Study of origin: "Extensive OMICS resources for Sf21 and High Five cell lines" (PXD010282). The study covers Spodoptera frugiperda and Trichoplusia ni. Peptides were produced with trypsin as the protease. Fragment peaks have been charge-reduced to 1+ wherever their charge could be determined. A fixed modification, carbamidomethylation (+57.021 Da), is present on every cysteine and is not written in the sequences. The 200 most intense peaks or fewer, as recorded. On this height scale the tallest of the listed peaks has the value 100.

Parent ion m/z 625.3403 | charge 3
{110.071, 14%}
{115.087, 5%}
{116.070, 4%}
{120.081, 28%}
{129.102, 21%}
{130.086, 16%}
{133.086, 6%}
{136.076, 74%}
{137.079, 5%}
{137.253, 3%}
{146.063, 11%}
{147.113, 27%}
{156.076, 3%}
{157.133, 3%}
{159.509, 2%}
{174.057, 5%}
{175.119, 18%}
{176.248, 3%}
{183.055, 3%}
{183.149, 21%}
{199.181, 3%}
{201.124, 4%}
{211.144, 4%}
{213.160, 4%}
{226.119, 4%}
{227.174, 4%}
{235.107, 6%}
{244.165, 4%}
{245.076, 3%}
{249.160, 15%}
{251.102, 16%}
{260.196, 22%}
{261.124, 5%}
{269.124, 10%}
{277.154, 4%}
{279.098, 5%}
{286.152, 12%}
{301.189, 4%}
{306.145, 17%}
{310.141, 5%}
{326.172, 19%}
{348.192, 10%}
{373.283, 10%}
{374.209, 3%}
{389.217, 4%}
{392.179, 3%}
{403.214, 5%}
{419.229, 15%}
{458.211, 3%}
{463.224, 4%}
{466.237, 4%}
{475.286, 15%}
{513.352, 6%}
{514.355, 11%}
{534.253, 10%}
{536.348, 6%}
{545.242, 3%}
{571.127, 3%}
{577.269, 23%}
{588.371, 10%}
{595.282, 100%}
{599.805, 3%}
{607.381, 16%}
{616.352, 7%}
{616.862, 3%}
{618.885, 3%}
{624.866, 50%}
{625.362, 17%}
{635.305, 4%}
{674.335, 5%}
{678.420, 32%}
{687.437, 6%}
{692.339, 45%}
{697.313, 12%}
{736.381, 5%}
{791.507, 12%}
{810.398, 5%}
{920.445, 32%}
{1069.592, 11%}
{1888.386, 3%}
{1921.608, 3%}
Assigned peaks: y1 (147.113), y2 (260.196), y3 (373.283), y4 (536.348), y5 (607.381), y6 (678.420), y7 (791.507), y9 (1069.592), b2 (286.152), b5 (595.282), b6 (692.339), b7++ (403.214), b8 (920.445), y1-H2O (129.102), y1-NH3 (130.086), b2-NH3 (269.124), b4-NH3 (463.224), b5-H2O (577.269), b6-H2O (674.335), internal PI-CO (183.149), internal LL-CO (199.181), internal PI (211.144), internal LL (227.174), internal AY (235.107), internal YL-CO (249.160), internal DY-CO (251.102), internal YL (277.154), internal DY (279.098), internal AAY (306.145), internal PPD (310.141), internal DPI (326.172), internal YLA (348.192), internal IDY (392.179), internal YLAA (419.229), internal PPDPID (635.305), Y immonium (136.076), Y immonium isotope (137.079)
Best match: ERPPDPIDYLAAYLLK
Probability correct: 99%
PTMs: none
Explained intensity: 67%
Bond coverage: 12 of 15
Species: Spodoptera frugiperda
Residues whose order the peaks leave open: E1-R2, P3-D5